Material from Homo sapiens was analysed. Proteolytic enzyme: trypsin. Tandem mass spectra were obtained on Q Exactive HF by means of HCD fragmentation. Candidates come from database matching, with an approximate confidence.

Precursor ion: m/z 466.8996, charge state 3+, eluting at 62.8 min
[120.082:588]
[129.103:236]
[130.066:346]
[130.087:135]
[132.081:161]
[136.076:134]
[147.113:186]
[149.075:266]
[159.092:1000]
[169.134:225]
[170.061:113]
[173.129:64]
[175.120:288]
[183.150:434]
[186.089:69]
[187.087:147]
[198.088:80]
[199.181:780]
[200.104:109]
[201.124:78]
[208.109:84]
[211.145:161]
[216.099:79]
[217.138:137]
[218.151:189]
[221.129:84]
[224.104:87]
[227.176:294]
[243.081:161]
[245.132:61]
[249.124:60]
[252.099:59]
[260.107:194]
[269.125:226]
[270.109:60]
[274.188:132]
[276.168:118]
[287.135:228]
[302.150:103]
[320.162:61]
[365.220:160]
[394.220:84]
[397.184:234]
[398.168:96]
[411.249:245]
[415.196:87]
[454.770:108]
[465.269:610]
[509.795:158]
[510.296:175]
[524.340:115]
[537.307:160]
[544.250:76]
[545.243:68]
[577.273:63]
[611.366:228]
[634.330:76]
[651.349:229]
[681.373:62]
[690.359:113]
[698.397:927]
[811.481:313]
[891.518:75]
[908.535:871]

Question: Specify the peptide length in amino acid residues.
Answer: Number of residues: 12.

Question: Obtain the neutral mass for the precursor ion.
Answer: 1397.677 Da, where the mass equals 3 times (m/z − 1.00728).

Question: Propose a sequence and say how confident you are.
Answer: QSAQFWNATFAK
Conf.: 0.99
Close rivals: none

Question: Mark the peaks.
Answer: Imm-W = 159.092; Imm-F = 120.082; y1-H2O = 129.103; b4-H2O = 397.184; y6 = 651.349; b3 = 287.135; b3-H2O = 269.125; y2 = 218.151; y1 = 147.113; y5 = 537.307; y3 = 365.220; y1-NH3 = 130.087; int ATF-H2O = 302.150; b4-NH3 = 398.168; b4 = 415.196; b2-H2O = 198.088; b2 = 216.099; y2-NH3 = 201.124; b5-H2O = 544.250; b5-NH3 = 545.243; int ATF = 320.162; b3-NH3 = 270.109

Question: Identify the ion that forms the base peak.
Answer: That's Imm-W at m/z 159.092, in other words the immonium ion of tryptophan.

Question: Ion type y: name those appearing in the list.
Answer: y1, y2, y3, y5 and y6.

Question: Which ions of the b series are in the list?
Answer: b2, b3 and b4.

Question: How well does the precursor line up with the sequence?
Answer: The theoretical m/z is 466.8982, which gives an error of +3.0 ppm.